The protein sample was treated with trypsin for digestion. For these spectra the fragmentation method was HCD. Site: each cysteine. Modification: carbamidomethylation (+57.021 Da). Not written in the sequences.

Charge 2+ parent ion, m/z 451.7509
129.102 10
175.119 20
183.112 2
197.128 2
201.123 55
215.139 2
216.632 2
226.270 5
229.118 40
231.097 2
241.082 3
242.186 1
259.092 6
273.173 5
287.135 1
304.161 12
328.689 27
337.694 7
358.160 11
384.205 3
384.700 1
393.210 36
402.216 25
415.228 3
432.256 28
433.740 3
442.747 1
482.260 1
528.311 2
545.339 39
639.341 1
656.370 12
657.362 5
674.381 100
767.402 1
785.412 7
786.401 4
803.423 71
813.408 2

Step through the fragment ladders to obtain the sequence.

In neutral form, the 2+ precursor at m/z 451.7509 has a mass of 901.487 Da.

We read the y series from the C-terminus, starting from water plus a proton (19.018):
y1 175.119: +156.101 = R
y2 304.161: +129.042 = E
y3 432.256: +128.095 = K
y4 545.339: +113.083 = L/I
y5 674.381: +129.042 = E
y6 803.423: +129.042 = E
Spacing between the final y ion and MH+: 99.07 = V

We read the b series from the N-terminus, starting from a proton (1.007):
b2 229.118: +228.111 = possibly D + L/I, or E + V, or M + P (order not shown)
b3 358.160: +129.042 = E

Peptide matched to the spectrum: VEEIKER, computed mass 901.487 Da. Telling L from I takes more than these masses.

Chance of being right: 99%
Fragment matches:
- 175.12: y1
- 201.12: a2
- 229.12: b2
- 231.10: internal EE-CO
- 241.08: internal EE-H2O
- 242.19: internal IK
- 259.09: internal EE
- 273.17: y4^2
- 287.14: y2-NH3
- 304.16: y2
- 328.69: y5-H2O^2
- 337.69: y5^2
- 358.16: b3
- 393.21: y6-H2O^2
- 402.22: y6^2
- 415.23: y3-NH3
- 432.26: y3
- 442.75: precursor-H2O^2
- 528.31: y4-NH3
- 545.34: y4
- 656.37: y5-H2O
- 657.36: y5-NH3
- 674.38: y5
- 785.41: y6-H2O
- 786.40: y6-NH3
- 803.42: y6